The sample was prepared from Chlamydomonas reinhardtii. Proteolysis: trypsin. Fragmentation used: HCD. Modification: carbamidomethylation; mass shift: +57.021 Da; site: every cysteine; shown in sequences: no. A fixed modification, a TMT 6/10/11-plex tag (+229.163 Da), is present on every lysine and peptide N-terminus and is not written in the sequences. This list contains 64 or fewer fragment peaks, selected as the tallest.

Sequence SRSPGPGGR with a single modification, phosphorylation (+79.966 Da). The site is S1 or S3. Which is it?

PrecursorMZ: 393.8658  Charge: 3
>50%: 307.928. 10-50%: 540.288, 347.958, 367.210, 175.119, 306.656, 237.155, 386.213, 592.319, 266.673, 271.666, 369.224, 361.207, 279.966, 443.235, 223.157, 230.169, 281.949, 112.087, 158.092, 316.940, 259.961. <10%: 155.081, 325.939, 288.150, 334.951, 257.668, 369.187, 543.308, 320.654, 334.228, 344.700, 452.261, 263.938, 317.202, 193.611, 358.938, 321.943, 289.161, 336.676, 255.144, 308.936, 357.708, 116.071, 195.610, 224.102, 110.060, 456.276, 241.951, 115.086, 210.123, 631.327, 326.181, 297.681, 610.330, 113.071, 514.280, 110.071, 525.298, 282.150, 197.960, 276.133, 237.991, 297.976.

For b2++ at 237.155 and b1+ at 317.202, S3 gives a match and placement on S1 gives none. Modification site S3, peptide SRS[Phospho]PGPGGR.

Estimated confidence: near certain
Peak annotations: 112.087 imm. R-NH3; 158.092 y1-NH3+; 175.119 y1+; 193.611 y4++; 230.169 cleaved tag; 237.155 b2++; 271.666 b3-H3PO4++; 289.161 y3+; 317.202 b1+; 320.654 b3++; 361.207 p-H3PO4+++; 386.213 y4+; 443.235 y5+; 456.276 b2-NH3+; 540.288 y6+